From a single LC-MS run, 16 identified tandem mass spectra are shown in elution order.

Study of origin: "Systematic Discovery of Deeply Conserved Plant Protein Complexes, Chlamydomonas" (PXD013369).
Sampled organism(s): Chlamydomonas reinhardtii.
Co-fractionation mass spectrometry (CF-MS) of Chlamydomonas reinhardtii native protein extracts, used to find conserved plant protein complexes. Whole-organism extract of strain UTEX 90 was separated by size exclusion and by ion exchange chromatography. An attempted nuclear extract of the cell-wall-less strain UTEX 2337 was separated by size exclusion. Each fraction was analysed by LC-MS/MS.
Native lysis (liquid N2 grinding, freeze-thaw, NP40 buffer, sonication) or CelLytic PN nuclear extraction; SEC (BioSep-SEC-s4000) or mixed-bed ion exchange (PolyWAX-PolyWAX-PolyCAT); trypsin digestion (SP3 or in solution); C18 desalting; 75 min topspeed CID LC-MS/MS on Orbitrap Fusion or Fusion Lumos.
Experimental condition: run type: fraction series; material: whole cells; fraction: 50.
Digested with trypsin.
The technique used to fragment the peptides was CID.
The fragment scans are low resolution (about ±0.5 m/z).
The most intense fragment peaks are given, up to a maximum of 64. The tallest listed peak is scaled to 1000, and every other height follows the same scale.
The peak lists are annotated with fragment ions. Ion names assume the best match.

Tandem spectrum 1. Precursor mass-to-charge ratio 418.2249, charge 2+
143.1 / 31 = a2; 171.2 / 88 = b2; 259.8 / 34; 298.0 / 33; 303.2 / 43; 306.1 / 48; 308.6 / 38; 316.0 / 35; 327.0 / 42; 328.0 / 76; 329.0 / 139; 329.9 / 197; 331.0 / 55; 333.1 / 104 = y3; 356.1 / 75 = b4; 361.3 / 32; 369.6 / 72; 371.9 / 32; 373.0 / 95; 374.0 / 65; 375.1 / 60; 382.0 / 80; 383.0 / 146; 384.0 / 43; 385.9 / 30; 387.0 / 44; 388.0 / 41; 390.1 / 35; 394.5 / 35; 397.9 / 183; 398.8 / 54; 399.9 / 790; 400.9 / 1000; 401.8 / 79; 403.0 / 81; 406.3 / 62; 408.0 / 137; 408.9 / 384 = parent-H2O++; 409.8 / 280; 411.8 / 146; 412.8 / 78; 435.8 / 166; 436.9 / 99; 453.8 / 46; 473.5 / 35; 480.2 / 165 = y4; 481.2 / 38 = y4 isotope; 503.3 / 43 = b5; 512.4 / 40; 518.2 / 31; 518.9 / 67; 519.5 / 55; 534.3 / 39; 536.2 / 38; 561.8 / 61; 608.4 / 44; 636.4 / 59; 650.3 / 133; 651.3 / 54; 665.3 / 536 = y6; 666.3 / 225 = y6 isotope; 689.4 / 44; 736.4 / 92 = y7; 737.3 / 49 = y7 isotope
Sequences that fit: {"VAGQFASR": 0.99}
From protein: Rhodanese domain-containing protein (CHLRE_01g028950v5, A0A2K3E6L6)
Protein positions: 84-91
Organism: Chlamydomonas reinhardtii

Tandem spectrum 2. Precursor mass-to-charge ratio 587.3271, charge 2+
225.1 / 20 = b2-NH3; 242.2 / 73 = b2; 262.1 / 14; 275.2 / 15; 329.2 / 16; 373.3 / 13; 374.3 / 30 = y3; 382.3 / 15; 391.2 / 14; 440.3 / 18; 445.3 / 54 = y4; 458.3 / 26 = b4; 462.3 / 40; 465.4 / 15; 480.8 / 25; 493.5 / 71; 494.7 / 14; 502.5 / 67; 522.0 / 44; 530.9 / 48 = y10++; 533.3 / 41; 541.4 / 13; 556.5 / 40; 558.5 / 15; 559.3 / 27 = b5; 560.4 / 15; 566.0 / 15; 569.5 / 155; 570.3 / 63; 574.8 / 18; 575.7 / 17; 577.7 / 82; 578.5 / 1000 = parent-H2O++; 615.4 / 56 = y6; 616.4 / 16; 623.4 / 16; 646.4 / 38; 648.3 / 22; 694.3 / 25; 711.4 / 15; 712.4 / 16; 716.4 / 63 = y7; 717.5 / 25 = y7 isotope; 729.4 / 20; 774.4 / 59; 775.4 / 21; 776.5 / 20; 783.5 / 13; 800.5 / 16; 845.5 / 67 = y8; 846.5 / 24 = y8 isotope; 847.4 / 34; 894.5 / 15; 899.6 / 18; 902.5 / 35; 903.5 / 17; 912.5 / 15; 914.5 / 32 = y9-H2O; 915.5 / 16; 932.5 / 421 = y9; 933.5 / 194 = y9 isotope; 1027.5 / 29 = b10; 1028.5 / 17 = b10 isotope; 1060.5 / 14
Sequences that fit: {"LQSETGLAVQK": 0.99}
From protein: V-type proton ATPase subunit G (CHLRE_11g468550v5, A8JC42)
Protein positions: 75-85
Organism: Chlamydomonas reinhardtii

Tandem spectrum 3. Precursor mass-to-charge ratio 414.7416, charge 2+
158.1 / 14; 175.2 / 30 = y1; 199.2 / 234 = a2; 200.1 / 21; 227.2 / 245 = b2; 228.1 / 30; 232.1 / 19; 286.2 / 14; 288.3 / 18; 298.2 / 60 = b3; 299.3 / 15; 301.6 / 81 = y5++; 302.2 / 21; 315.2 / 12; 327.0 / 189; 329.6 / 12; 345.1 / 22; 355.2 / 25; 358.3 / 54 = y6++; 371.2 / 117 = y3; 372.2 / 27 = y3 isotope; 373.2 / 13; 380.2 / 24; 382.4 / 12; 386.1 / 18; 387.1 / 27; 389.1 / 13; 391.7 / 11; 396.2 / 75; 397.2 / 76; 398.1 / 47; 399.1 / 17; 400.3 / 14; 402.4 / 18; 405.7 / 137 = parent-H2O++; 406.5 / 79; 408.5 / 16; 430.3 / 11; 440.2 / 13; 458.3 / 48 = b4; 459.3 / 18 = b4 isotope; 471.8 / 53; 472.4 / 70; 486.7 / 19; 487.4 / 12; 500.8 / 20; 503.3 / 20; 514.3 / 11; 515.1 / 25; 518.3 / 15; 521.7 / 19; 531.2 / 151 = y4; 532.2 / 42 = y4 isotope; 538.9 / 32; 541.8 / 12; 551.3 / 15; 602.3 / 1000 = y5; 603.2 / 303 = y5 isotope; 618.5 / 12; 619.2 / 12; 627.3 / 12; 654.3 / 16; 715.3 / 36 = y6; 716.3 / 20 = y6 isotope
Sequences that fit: {"LLAC[Carbamidomethyl]PVR": 0.95}
From protein: Suppressor of forked domain-containing protein (CHLRE_16g670300v5, A0A2K3CUA0)
Protein positions: 186-192
Organism: Chlamydomonas reinhardtii

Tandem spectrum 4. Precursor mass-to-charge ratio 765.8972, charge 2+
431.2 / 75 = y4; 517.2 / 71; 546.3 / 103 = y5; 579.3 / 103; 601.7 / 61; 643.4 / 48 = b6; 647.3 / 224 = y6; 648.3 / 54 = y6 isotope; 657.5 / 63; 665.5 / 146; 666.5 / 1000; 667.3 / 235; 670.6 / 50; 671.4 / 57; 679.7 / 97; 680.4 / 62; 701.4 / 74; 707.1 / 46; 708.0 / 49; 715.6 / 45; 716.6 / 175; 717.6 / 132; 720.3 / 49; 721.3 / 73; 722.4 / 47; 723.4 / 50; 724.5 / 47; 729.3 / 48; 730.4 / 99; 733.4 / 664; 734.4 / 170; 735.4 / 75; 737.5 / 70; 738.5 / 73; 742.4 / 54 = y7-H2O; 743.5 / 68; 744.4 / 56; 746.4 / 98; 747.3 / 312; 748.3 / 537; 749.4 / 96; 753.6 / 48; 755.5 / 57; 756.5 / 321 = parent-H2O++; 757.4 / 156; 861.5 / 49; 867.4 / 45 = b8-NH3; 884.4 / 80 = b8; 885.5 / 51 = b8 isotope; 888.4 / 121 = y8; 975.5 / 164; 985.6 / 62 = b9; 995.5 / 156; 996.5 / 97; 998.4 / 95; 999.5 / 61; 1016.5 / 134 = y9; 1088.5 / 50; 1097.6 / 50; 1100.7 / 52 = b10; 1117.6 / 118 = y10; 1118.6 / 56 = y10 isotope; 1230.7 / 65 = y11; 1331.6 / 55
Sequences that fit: {"TAQLTQQLTDANAR": 0.99}
From protein: Uncharacterized protein (CHLRE_17g707900v5, A8IR98)
Protein positions: 63-76
Organism: Chlamydomonas reinhardtii

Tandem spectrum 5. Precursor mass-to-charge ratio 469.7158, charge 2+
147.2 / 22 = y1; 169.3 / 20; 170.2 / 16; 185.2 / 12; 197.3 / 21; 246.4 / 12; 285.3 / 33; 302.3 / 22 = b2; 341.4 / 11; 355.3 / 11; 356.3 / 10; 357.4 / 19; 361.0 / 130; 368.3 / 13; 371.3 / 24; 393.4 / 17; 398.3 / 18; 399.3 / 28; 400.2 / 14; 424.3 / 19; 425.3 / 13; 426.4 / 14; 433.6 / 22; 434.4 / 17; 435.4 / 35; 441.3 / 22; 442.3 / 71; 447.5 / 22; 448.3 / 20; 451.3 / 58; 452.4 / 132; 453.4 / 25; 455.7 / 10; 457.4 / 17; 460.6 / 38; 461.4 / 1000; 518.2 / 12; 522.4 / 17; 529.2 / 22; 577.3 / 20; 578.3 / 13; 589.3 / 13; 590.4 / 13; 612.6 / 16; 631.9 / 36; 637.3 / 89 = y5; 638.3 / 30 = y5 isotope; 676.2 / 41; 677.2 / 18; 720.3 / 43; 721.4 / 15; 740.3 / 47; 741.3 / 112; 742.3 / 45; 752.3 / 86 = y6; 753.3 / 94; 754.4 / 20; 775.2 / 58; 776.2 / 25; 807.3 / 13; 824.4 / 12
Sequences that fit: {"WDDEFVK": 0.99}
From protein: SKP1-like protein (CHLRE_12g501200v5, A8IJ79)
Protein positions: 83-89
Organism: Chlamydomonas reinhardtii

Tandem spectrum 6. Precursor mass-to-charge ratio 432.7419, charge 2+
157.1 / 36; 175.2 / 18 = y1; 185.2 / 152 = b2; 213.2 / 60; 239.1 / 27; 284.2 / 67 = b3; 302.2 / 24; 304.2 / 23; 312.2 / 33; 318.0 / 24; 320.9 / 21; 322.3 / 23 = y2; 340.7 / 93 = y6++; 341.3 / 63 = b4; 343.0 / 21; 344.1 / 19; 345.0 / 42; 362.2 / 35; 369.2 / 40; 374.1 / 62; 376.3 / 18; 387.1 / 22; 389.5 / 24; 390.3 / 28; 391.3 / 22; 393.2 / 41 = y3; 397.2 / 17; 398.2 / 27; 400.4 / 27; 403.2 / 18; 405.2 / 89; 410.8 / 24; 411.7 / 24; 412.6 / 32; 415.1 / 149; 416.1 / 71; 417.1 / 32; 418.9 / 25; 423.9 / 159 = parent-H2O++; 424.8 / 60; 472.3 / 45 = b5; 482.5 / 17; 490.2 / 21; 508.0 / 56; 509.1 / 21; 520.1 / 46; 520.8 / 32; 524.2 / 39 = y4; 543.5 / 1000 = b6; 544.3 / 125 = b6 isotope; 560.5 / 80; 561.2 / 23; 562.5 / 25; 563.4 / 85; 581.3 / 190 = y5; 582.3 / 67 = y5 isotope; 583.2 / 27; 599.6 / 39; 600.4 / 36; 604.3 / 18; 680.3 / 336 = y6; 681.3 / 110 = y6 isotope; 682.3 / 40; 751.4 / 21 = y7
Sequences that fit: {"LAVGMAFR": 0.99}
From protein: Uncharacterized protein (CHLRE_01g025400v5, A0A2K3E6E5)
Protein positions: 2404-2411
Organism: Chlamydomonas reinhardtii

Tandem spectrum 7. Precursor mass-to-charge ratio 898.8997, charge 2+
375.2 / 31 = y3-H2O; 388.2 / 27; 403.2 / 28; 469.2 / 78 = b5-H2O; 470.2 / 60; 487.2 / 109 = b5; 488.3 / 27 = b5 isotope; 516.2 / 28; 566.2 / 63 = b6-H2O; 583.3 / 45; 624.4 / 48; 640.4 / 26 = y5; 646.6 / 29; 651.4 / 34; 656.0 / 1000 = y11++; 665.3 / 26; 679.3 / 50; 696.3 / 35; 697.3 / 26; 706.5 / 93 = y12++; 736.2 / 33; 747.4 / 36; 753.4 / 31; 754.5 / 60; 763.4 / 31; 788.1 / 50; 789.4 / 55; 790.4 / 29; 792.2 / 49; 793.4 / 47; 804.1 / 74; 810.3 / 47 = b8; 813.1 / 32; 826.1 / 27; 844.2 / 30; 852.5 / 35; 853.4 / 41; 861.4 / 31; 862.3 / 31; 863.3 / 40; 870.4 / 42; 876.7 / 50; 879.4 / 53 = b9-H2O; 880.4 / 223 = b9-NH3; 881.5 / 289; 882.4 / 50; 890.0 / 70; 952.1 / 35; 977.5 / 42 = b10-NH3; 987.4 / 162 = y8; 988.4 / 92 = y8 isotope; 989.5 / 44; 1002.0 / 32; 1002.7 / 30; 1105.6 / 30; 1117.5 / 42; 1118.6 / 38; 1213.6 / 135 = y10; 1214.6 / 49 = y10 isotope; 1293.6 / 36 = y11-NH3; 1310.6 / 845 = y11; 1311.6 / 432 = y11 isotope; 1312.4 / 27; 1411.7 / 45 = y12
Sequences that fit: {"GDVNTPPESPYSC[Carbamidomethyl]AFR": 0.99}
From protein: SRCR domain-containing protein (CHLRE_10g458800v5, A8I0W3)
Protein positions: 228-243
Organism: Chlamydomonas reinhardtii

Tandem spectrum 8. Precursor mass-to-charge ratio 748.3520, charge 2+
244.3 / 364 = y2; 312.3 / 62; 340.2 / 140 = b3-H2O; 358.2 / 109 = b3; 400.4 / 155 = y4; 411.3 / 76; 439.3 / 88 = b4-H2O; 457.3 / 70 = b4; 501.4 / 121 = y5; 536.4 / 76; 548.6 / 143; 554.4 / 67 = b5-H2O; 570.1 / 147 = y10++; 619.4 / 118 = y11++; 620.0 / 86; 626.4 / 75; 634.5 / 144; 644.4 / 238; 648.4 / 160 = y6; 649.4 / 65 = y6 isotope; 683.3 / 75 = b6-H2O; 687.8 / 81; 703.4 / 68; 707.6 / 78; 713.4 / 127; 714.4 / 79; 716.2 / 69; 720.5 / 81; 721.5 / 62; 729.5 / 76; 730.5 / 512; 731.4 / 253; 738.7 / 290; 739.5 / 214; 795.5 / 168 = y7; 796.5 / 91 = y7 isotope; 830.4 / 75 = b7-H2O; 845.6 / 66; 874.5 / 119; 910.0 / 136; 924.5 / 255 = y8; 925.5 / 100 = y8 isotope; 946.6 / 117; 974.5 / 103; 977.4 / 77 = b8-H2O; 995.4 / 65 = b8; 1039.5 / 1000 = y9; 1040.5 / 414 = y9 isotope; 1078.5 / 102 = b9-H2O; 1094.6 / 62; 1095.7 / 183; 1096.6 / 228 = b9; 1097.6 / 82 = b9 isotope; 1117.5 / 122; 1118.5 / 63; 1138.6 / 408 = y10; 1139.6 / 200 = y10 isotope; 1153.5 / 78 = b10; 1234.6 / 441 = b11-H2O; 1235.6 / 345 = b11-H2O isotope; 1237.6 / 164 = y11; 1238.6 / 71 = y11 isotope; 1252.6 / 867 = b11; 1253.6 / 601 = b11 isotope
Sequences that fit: {"EEVVDEM[Oxidation]FTGVPK": 0.99}
From protein: Uncharacterized protein (CHLRE_11g478800v5, A0A2K3D8I4)
Protein positions: 373-385
Organism: Chlamydomonas reinhardtii

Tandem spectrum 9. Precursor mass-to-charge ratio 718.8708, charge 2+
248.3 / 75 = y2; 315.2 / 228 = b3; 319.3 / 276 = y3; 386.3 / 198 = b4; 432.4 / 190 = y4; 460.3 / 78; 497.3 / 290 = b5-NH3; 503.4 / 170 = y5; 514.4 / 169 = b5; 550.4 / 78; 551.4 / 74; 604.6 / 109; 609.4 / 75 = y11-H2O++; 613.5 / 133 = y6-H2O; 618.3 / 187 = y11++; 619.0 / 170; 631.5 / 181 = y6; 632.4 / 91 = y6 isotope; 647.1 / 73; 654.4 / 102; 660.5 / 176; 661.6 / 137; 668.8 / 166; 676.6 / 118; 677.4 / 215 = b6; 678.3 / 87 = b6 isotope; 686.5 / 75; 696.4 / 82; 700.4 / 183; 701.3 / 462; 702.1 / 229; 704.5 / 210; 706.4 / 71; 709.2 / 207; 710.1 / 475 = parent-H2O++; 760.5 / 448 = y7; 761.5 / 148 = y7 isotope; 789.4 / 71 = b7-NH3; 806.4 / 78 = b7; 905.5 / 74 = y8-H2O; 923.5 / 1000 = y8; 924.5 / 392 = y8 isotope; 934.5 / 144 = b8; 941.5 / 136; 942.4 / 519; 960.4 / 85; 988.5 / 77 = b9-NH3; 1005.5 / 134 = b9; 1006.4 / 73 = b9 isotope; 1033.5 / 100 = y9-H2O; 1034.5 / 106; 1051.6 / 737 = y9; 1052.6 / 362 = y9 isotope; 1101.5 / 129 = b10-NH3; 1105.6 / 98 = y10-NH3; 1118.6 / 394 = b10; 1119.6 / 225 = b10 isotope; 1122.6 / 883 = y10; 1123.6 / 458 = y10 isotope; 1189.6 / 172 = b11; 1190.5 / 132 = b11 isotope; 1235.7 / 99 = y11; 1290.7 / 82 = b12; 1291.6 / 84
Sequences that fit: {"SNIAQYEQALATK": 0.99}
From protein: Glucosidase 2 subunit beta (CHLRE_17g725350v5, A0A2K3CQK9)
Protein positions: 131-143
Organism: Chlamydomonas reinhardtii

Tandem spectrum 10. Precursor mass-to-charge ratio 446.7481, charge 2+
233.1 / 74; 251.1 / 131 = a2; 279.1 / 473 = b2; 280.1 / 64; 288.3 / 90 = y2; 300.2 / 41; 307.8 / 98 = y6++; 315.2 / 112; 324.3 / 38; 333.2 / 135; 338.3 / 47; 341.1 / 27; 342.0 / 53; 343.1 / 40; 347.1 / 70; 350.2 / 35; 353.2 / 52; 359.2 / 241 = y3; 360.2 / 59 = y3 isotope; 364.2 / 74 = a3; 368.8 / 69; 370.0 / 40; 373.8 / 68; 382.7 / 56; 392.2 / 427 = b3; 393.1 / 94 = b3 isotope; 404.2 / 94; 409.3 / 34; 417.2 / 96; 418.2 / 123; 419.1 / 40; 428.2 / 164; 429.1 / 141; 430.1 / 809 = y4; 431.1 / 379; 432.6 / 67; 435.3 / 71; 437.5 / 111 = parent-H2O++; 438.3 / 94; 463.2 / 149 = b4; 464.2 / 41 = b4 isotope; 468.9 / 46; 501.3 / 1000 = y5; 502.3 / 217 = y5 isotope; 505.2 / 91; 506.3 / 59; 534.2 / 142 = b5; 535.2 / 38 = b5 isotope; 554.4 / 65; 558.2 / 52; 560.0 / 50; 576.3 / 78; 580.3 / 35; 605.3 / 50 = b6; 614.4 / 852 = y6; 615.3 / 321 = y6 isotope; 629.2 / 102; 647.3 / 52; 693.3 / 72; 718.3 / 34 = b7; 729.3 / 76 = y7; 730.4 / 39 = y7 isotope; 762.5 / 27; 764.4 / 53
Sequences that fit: {"YDIAAALR": 0.99}
From protein: Uncharacterized protein (CHLRE_06g306550v5, A0A2K3DRE4)
Protein positions: 121-128
Organism: Chlamydomonas reinhardtii

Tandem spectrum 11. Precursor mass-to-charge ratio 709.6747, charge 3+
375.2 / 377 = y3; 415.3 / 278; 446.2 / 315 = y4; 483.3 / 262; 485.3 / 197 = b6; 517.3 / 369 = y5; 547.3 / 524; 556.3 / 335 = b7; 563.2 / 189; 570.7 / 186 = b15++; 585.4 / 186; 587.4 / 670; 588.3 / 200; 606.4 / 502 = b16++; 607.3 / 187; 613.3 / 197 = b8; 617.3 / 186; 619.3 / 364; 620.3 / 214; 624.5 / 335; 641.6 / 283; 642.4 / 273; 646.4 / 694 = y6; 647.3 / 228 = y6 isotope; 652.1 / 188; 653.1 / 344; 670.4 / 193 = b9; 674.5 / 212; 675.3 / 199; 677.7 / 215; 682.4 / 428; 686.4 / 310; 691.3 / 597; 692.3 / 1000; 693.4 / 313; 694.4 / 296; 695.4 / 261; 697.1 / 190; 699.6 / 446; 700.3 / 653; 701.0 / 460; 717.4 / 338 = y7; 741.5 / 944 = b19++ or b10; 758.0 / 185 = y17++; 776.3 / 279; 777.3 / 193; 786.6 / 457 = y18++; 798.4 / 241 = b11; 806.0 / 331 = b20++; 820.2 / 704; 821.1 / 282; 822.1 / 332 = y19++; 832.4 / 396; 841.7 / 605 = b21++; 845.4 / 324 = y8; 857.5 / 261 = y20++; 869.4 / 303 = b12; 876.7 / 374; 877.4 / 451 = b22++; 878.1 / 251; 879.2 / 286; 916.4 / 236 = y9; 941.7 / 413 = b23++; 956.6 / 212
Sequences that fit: {"AAAEAAAGGAGAAAEAAQAEAAEAR": 0.99}
From protein: GRIP domain-containing protein (CHLRE_09g398808v5, A0A2K3DEU8)
Protein positions: 252-276
Organism: Chlamydomonas reinhardtii

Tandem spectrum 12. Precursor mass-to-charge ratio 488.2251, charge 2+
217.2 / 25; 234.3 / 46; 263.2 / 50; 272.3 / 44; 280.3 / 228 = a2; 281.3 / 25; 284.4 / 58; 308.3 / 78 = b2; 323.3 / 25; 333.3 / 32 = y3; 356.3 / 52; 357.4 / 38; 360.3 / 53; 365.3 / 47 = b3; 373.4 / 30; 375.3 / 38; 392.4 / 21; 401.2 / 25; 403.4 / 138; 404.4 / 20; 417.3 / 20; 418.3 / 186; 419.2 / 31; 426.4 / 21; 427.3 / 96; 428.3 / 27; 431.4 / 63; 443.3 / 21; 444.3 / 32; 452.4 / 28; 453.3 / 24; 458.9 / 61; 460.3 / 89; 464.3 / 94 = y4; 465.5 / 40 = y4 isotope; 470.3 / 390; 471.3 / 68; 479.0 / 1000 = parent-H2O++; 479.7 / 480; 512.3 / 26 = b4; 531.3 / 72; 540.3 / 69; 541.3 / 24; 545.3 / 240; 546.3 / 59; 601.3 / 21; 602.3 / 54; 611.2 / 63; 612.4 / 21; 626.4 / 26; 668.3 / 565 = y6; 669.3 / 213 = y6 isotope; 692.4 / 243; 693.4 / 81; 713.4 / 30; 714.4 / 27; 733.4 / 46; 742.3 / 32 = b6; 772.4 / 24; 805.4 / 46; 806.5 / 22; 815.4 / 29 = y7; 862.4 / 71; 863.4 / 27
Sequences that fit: {"C[Carbamidomethyl]FGFMVSK": 0.99}
From protein: UDP-arabinopyranose mutase (EZY11, A2PZC2)
Protein positions: 82-89
Organism: Chlamydomonas reinhardtii

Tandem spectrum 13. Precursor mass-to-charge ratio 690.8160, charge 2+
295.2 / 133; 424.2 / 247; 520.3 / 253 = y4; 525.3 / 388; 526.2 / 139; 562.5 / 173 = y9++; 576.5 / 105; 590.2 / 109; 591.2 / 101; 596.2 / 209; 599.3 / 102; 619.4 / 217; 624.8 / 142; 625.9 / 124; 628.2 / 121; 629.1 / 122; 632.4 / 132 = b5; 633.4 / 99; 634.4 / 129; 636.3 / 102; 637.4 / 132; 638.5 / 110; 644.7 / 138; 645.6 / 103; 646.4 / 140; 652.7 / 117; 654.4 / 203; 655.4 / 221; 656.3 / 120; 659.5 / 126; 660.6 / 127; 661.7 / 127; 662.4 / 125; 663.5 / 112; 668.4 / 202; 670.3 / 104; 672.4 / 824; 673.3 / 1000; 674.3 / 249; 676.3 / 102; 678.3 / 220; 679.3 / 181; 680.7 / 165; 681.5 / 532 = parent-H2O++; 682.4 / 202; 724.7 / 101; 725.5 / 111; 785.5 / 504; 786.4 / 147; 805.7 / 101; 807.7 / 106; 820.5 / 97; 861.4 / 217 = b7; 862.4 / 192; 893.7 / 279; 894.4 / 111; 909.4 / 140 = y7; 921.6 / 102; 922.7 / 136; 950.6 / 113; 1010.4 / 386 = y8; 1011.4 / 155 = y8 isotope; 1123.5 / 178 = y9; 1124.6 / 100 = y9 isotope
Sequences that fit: {"WAITC[Carbamidomethyl]NDPEFK": 0.90}
From protein: Alpha-amylase (CHLRE_08g385500v5, A0A2K3DID5)
Protein positions: 118-128
Organism: Chlamydomonas reinhardtii

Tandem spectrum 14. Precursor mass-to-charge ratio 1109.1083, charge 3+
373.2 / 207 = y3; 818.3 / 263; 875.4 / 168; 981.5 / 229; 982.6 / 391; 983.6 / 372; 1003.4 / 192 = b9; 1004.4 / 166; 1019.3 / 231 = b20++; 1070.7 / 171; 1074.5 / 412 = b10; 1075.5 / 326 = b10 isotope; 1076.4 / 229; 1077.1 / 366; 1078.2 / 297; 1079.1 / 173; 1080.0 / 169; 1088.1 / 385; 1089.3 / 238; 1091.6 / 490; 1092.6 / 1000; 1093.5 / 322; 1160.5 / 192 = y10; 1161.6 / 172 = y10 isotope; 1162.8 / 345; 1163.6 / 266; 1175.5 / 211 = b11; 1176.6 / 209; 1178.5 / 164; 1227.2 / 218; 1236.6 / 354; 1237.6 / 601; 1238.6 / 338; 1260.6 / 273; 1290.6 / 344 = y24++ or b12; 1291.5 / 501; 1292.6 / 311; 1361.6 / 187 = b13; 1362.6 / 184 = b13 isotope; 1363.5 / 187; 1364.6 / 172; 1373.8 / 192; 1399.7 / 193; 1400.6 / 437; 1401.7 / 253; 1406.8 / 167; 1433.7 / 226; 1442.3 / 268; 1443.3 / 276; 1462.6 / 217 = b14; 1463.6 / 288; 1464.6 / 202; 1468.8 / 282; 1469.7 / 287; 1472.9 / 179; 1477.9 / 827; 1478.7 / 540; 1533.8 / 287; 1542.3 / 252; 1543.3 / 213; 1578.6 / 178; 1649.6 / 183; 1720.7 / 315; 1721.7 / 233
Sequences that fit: {"ADDEDAEEQATDATDAADTTEEEEEEAAEPK": 0.90}
From protein: Sec20 C-terminal domain-containing protein (CHLRE_02g090650v5, A0A2K3E180)
Organism: Chlamydomonas reinhardtii

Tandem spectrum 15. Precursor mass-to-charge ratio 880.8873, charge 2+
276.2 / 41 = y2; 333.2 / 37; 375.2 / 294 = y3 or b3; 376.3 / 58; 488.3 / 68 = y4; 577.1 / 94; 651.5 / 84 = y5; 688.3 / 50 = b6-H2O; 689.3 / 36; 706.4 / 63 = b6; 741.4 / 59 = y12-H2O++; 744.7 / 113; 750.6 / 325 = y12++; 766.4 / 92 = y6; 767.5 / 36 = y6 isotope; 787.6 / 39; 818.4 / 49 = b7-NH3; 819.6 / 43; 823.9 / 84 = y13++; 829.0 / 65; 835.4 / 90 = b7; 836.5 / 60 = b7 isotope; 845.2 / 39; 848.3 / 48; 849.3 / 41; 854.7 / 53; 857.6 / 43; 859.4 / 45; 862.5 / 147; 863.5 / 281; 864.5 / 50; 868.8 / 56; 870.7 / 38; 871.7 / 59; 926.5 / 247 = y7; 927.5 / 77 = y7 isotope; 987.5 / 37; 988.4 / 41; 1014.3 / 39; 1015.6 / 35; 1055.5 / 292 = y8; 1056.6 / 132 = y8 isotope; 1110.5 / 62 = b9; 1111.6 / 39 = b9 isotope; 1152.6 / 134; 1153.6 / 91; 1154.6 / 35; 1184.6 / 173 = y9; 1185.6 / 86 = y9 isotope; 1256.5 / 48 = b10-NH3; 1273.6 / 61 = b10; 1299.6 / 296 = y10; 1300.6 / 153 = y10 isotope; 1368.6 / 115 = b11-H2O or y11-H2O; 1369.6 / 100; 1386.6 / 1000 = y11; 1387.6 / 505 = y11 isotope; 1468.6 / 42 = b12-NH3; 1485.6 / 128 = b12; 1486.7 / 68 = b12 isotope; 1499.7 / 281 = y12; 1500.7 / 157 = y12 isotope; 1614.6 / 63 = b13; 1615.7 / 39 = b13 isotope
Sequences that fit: {"NFLSDEEC[Carbamidomethyl]DYIVEK": 0.99}
From protein: procollagen-proline 4-dioxygenase (CHLRE_03g160200v5, A8J7D3)
Protein positions: 56-69
Organism: Chlamydomonas reinhardtii

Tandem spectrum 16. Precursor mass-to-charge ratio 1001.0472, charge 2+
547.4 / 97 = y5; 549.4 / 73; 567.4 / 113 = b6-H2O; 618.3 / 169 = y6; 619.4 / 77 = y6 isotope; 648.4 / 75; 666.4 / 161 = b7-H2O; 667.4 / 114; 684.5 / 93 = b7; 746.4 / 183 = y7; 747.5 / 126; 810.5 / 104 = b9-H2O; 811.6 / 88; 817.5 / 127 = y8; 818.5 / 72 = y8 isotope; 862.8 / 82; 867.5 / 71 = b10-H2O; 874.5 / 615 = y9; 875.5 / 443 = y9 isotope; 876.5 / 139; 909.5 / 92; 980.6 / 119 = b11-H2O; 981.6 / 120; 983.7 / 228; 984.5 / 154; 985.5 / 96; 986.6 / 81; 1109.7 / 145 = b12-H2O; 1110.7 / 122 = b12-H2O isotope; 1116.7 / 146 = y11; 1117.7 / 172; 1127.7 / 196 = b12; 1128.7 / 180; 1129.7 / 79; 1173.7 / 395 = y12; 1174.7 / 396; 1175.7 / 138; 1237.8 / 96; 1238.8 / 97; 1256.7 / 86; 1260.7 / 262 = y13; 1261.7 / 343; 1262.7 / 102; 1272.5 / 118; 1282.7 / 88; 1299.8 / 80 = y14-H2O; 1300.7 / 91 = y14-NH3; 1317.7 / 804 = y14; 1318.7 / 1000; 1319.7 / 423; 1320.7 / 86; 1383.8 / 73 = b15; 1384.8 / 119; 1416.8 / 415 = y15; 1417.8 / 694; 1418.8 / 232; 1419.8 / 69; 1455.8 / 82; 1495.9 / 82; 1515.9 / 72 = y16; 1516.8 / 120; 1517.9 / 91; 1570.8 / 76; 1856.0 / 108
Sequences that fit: {"LASLTVVGSGLEGAQADTAIK": 0.99}
From protein: Cytosol aminopeptidase domain-containing protein (CHLRE_01g007700v5, A0A2K3E592)
Protein positions: 264-284
Organism: Chlamydomonas reinhardtii